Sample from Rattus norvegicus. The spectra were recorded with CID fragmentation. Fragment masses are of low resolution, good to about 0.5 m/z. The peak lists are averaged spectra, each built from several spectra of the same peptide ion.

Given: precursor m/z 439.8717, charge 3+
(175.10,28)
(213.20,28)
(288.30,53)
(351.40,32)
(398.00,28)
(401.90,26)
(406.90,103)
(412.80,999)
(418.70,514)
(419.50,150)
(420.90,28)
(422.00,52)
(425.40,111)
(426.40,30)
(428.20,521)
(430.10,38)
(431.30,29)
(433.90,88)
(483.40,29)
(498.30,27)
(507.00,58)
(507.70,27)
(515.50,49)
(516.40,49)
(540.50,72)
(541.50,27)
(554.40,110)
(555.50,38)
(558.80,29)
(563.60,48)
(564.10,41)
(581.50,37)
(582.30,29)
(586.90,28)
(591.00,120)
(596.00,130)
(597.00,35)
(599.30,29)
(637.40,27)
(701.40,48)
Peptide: HTNYTM(ox)EHLR
Probability correct: 50%
Not ruled out: HTNYTM(ox)EHIR 50%
Explained peaks for the first candidate:
y1: 175.10
y2: 288.30
y5(2+): 351.40
y6(2+): 401.90
y3: 425.40
y3 iso1: 426.40
prec-18(3+): 433.90
y7(2+): 483.40
b4-18: 498.30
y8(2+): 540.50
y4: 554.40
y4 iso1: 555.50
y9(2+): 591.00
b5-18: 599.30
y5: 701.40